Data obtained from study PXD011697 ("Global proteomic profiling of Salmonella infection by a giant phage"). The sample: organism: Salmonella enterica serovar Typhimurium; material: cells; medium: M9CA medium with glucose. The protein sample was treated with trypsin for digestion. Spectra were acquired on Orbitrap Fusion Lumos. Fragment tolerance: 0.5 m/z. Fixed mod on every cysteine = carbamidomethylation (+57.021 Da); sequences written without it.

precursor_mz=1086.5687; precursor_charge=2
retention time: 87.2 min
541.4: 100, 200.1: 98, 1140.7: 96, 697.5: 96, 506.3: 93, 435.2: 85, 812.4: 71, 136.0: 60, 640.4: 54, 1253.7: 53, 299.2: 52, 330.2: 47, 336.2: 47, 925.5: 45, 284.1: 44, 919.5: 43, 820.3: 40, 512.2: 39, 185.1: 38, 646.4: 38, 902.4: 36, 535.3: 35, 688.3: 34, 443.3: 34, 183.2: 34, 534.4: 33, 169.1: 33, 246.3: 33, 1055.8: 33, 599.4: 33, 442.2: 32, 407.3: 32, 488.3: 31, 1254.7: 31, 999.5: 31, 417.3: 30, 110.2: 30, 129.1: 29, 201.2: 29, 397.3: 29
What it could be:
- VGYDVATNVLSQLDGVGSLHK - very high
Mods: none | Explained intensity: 54% | Backbone bonds with an ion: 12 of 20 | Measured neutral mass: 2171.123 Da
Fragment assignments: y2 at 284.1, y3 at 397.3, y5 at 541.4, y6 at 640.4, y7 at 697.5, y8 at 812.4, y9 at 925.5, y11 at 1140.7, y12 at 1253.7, b4 at 435.2, b5 at 534.4, b8 at 820.3, b9 at 919.5, b7-18 at 688.3, b9-17 at 902.4, a2 or y1-18 at 129.1, imm. H at 110.2, imm. Y at 136.0, y12 iso1 at 1254.7